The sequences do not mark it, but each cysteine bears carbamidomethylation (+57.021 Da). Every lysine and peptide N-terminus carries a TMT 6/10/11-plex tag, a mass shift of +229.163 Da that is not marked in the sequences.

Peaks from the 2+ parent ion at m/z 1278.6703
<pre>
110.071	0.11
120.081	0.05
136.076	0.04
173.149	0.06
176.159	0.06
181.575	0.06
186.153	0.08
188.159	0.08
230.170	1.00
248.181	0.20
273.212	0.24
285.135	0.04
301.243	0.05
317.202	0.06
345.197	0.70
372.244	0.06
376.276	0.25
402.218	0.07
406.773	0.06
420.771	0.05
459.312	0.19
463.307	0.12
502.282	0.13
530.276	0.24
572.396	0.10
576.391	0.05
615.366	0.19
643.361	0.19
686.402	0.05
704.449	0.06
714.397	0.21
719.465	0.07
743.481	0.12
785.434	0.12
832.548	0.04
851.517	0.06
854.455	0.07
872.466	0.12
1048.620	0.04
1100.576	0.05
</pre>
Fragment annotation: 376.28: y1 +K, 345.20: b1 +N[+0.9840], 402.22: b2 +G, 530.28: b3 +Q, 643.36: b4 +L, 714.40: b5 +A, 785.43: b6 +A, 872.47: b7 +S, 1100.58: b9 +VE, 459.31: y2-CH4SO, 572.40: y3-CH4SO, 719.47: y4-CH4SO, 832.55: y5-CH4SO, 1048.62: y7-CH4SO, 854.46: b7-H2O, 317.20: a1, 502.28: a3, 615.37: a4, 686.40: a5, 120.08: immonium F, 230.17: tag ion
Candidate sequences:
  N[+0.9840]GQLAASVETAGDSELFLM[+15.9949]K (85%)
Modified residues: deamidation on N1 and oxidation on M19 | Molecular formula: C105[13C]8H184N24[15N]2O38S | Calculated monoisotopic mass: 2555.3195 Da | Error: +2.6 ppm | Bonds covered: 9 of 19 | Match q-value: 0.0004 | Source protein: Fascin (Fscn1, Q61553) | Location: 360-379 | Protein's organism: Mus musculus | Precursor neutral mass: 2555.326 Da

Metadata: The sample under study is from Mus musculus. The study asks how loss of the kinases NDR1 and NDR2 in neurons affects brain proteostasis, endocytosis and autophagy. Hippocampi from five neuron-specific Ndr1/2 double knockout mice and five control littermates at postnatal day 20 were TMT 10-plex labelled and analysed for total proteome and phosphoproteome. Only two runs are deposited: one high-pH fraction of the total proteome acquired with two fragmentation methods. Recorded for this sample: strain: C57BL/6J background; material: hippocampus; time: postnatal day 20; extract: total proteome (phospho-enrichment flow-through), high-pH reversed-phase fraction; tmt mix: 5 control and 5 Ndr1/2 double knockout hippocampi; fraction: high-pH fraction 4. The digestion used trypsin. The instrument was Orbitrap Eclipse, and the fragmentation method was HCD.